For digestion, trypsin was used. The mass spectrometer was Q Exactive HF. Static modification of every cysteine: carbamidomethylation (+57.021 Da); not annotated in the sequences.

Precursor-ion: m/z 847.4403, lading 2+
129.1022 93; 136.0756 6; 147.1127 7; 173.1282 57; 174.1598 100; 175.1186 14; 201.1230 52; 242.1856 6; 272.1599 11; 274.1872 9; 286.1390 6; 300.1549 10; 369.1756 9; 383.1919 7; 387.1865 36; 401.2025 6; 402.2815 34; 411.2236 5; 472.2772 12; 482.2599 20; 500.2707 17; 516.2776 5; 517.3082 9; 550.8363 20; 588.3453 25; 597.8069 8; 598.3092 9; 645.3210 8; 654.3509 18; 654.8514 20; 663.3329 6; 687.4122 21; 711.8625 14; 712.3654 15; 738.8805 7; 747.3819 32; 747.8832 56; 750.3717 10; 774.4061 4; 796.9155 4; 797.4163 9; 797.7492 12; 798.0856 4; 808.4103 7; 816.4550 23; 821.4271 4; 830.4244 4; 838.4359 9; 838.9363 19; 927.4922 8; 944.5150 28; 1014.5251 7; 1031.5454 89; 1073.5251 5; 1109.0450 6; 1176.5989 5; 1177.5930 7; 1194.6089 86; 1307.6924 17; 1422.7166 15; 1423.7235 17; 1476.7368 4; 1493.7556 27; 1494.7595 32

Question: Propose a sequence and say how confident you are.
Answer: TVADLYSQEVADKVR
Confidence: 99%

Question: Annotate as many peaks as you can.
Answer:
m/z 175.12: y1 +R
m/z 274.19: y2 +V
m/z 402.28: y3 +K
m/z 517.31: y4 +D
m/z 588.35: y5 +A
m/z 687.41: y6 +V
m/z 816.46: y7 +E
m/z 944.52: y8 +Q
m/z 1031.55: y9 +S
m/z 516.28: y9(2+)
m/z 1194.61: y10 +Y
m/z 597.81: y10(2+)
m/z 1307.69: y11 +L
m/z 654.35: y11(2+)
m/z 1422.72: y12 +D
m/z 711.86: y12(2+)
m/z 1493.76: y13 +A
m/z 747.38: y13(2+)
m/z 796.92: y14(2+) +V
m/z 201.12: b2 +TV
m/z 272.16: b3 +A
m/z 387.19: b4 +D
m/z 500.27: b5 +L
m/z 663.33: b6 +Y
m/z 750.37: b7 +S
m/z 927.49: y8-NH3
m/z 1014.53: y9-NH3
m/z 1176.60: y10-H2O
m/z 1476.74: y13-NH3
m/z 369.18: b4-H2O
m/z 482.26: b5-H2O
m/z 645.32: b6-H2O
m/z 173.13: a2
m/z 472.28: a5
m/z 838.44: prec-H2O(2+)
m/z 286.14: internal VAD
m/z 300.15: internal ADL
m/z 136.08: Imm-Y
m/z 598.31: y10(2+) M+1
m/z 654.85: y11(2+) M+1
m/z 712.37: y12(2+) M+1
m/z 747.88: y13(2+) M+1
m/z 1177.59: y10-H2O M+1
m/z 1423.72: y12 M+1
m/z 1494.76: y13 M+1